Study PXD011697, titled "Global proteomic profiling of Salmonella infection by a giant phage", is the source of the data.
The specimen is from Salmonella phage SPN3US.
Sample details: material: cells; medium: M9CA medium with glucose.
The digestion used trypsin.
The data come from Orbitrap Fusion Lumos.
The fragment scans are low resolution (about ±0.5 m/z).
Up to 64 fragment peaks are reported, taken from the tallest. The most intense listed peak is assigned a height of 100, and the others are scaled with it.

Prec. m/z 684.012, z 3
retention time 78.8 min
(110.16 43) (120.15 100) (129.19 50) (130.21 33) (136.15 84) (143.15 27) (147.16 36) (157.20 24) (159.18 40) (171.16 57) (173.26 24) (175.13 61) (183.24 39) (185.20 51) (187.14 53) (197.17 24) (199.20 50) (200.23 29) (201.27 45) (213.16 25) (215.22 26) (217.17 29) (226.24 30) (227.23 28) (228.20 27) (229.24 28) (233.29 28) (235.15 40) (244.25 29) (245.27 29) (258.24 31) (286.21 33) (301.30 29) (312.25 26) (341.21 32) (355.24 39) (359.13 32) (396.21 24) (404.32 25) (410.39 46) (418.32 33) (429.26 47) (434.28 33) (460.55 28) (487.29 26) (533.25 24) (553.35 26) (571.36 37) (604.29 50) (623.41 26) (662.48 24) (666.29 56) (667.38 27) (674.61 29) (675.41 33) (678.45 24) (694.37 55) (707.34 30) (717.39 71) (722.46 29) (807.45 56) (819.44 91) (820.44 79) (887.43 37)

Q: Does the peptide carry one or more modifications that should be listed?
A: The answer is no.

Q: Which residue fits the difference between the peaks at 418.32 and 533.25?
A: The two peaks differ by 114.93; this matches aspartate (D), residue mass 115.03.

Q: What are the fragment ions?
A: y(6) at 717.39, y(1) at 175.13, b(7) at 807.45, b(6) at 694.37, y(5) at 604.29, immonium H at 110.16, y(8) at 887.43, y(3) at 418.32, b(5)++ at 312.25, b(5) at 623.41, b(7)++ at 404.32, y(1)-H2O at 157.20, b(3) at 396.21, y(4) at 533.25

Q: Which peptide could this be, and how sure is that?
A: HEEVQALLGDAGIIADQDR - high, 99%

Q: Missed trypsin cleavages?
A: None present.

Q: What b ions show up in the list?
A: b3, b5, b6 and b7.